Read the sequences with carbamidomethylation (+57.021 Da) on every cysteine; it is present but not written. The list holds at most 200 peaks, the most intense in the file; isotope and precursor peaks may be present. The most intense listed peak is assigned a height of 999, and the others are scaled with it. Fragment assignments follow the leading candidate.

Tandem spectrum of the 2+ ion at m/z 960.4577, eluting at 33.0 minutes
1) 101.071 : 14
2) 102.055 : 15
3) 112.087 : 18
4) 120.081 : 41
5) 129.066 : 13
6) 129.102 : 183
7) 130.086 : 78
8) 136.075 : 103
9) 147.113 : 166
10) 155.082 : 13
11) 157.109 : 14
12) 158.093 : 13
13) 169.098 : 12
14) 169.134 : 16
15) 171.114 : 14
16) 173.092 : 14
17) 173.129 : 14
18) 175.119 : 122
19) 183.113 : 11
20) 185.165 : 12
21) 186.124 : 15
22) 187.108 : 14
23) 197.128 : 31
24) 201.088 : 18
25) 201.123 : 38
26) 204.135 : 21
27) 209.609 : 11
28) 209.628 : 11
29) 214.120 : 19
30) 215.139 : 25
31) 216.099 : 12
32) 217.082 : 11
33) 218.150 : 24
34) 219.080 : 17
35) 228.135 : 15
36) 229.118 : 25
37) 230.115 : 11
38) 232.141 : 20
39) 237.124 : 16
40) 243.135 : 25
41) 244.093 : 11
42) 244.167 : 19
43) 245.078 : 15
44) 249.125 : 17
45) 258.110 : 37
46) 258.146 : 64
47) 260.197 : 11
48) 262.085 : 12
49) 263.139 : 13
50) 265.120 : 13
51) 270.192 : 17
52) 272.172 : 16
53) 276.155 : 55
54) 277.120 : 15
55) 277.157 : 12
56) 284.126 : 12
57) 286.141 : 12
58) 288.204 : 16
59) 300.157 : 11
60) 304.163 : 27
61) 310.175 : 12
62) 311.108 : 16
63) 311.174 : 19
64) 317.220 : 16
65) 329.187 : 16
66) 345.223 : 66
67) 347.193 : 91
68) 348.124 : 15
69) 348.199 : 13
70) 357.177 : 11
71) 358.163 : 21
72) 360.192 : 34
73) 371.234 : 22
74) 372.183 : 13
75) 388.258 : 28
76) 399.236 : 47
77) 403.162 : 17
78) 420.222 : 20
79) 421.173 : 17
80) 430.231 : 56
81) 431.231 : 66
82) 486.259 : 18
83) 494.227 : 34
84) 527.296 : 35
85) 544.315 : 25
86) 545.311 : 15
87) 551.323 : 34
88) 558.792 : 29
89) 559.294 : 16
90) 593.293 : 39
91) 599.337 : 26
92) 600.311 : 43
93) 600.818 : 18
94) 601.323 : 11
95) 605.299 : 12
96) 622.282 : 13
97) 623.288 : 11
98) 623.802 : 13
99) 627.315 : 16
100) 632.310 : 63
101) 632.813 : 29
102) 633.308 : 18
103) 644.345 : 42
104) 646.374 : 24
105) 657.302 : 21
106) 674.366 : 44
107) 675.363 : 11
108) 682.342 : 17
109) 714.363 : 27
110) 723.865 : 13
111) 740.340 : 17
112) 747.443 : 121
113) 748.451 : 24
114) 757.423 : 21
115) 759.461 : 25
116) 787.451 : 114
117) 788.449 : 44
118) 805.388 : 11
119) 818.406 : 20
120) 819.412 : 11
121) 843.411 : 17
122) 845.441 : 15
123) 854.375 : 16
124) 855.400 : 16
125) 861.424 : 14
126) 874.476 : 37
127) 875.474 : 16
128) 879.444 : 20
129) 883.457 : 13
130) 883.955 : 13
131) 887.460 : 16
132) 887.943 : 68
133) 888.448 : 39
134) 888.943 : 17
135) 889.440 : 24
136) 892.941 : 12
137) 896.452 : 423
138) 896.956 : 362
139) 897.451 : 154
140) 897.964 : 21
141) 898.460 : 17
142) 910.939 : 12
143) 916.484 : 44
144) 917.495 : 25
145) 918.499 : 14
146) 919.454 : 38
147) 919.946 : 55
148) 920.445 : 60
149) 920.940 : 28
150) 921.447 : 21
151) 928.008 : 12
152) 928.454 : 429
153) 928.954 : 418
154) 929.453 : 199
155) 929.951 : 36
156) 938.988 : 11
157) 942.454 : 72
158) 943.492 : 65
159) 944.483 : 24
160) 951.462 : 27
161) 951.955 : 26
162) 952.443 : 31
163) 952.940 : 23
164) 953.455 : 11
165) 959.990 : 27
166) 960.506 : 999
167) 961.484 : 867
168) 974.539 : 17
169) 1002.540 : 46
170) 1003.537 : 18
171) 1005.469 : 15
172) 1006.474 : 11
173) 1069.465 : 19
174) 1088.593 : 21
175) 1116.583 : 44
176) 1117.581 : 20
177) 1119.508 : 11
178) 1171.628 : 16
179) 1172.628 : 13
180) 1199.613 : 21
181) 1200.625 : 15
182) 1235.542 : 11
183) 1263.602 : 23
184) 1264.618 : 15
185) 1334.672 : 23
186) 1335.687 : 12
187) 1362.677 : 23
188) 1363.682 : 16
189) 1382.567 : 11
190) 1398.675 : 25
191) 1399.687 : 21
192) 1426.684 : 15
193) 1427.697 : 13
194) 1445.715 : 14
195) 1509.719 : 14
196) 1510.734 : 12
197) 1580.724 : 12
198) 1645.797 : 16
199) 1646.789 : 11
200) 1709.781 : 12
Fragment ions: 101.071 (immonium Q), 102.055 (immonium E), 112.087 (immonium R-17), 120.081 (immonium F), 129.102 (y1-18), 130.086 (y1-17), 136.075 (immonium Y), 147.113 (y1), 258.146 (y2-18), 270.192 (b2), 276.155 (y2), 277.157 (y2 isotope), 329.187 (y3-18), 347.193 (y3), 348.124 (internal M(ox)AE), 348.199 (y3 isotope), 371.234 (a3), 399.236 (b3), 430.231 (y4-64), 494.227 (y4), 527.296 (b4), 558.792 (b9^2), 559.294 (b9^2 isotope), 593.293 (y5-64), 623.802 (b10-17^2), 632.310 (b10^2), 632.813 (b10^2 isotope), 657.302 (y5), 674.366 (b5), 675.363 (b5 isotope), 787.451 (b6), 788.449 (b6 isotope), 854.375 (y7-64), 874.476 (b7), 875.474 (b7 isotope), 928.454 (precursor-64^2), 928.954 (precursor-64^2 isotope), 929.453 (precursor-64^2 2nd isotope), 929.951 (precursor-64^2 3rd isotope), 951.462 (precursor-18^2), 974.539 (a8), 1002.540 (b8), 1003.537 (b8 isotope), 1069.465 (y9-64), 1116.583 (b9), 1117.581 (b9 isotope), 1199.613 (b10-64), 1200.625 (b10-64 isotope), 1263.602 (b10), 1362.677 (b11-64), 1363.682 (b11-64 isotope), 1398.675 (a11), 1399.687 (a11 isotope), 1426.684 (b11), 1427.697 (b11 isotope), 1509.719 (b12-64), 1510.734 (b12-64 isotope)
Best match: RIEQFLSQNM(ox)YM(ox)AEK
Probability: 99%
Not ruled out: none
Calculated mass: 1918.8917 Da
Error: +4.8 ppm
Share of listed intensity explained: 34%
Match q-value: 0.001
Residues the ladder does not order: R1-I2

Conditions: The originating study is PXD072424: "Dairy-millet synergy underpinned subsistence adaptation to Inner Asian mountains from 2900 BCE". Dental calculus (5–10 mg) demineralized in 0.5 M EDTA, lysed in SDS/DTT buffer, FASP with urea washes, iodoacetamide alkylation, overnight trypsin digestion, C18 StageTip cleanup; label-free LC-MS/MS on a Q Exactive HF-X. The sample: organism: Homo sapiens; material: dental calculus; extract: EDTA demineralization, FASP tryptic digest. Digestion: trypsin.